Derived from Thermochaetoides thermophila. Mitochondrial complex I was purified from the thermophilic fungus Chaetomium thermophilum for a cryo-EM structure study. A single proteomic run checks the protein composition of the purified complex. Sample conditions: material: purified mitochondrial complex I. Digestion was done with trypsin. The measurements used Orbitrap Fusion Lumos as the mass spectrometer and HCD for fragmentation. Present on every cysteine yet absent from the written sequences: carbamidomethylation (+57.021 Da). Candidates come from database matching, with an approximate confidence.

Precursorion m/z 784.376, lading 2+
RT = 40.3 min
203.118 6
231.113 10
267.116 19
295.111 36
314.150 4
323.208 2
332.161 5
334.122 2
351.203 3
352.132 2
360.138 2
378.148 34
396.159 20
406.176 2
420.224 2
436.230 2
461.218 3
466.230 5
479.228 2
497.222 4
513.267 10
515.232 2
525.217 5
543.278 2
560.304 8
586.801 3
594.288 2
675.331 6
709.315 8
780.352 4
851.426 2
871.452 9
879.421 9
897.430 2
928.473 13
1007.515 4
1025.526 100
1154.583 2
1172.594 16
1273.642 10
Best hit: M[Oxidation]FTFPGPVDQDAVK
Match probability: 99%
Lower-ranked matches: -
Mods: oxidation on M1; Elemental formula: C71H106N16O22S; Intensity explained: 85%; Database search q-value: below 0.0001; Measured neutral mass: 1566.737 Da; Residues whose order the peaks leave open: M1-F2, P7-V8, Q10-K14
Peak identities:
231.11: b2-CH4SO
267.12: a2
295.11: b2
332.16: b3-CH4SO
351.20: int(PGPV)
378.15: b3-H2O
396.16: b3
436.23: y8++
466.23: int(PGPVD)
479.23: b4-CH4SO
513.27: y10++
525.22: b4-H2O
543.28: y5-NH3
560.30: y5
586.80: y11++
594.29: int(PGPVDQ)
675.33: y6
871.45: y8
928.47: y9
1007.52: y10-H2O
1025.53: y10
1154.58: y11-H2O
1172.59: y11
1273.64: y12